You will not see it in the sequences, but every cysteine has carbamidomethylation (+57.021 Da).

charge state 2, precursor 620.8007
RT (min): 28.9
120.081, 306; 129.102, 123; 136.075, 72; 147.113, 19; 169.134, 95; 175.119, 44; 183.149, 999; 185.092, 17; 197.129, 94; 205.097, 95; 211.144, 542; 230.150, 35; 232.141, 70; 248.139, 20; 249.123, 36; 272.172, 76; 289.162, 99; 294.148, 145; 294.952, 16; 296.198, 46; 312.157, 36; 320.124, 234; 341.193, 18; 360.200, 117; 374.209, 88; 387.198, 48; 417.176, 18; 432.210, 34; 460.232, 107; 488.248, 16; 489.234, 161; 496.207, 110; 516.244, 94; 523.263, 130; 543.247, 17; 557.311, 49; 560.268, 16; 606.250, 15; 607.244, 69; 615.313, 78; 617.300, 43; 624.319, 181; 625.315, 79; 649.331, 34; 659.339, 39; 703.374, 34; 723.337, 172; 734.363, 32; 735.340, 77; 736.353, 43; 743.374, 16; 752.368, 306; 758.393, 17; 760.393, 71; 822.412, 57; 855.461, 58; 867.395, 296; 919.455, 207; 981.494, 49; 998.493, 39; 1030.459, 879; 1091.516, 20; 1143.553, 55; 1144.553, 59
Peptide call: PIYDQTYAGGR
Posterior probability: 99%
Backbone bonds with an ion: 10 of 10 | Source protein: Thrombospondin-2 (THBS2, P35442) | Position in protein: 1139-1149 | Measured neutral mass: 1239.587 Da | Order not shown by the fragments: none
Annotated peaks: 183.149 [a2]; 1030.459 [y9]; 211.144 [b2]; 752.368 [y7]; 867.395 [y8]; 489.234 [b4]; 523.263 [y5]; 360.200 [y4]; 289.162 [y3]; 374.209 [b3]; 735.340 [y7-NH3]; 136.075 [immonium Y]; 232.141 [y2]; 1144.553 [y10 M+1]; 1143.553 [y10]; 175.119 [y1]; 617.300 [b5]; 734.363 [y7-H2O]

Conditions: The sample analysed here came from Homo sapiens. The fragmentation method was HCD.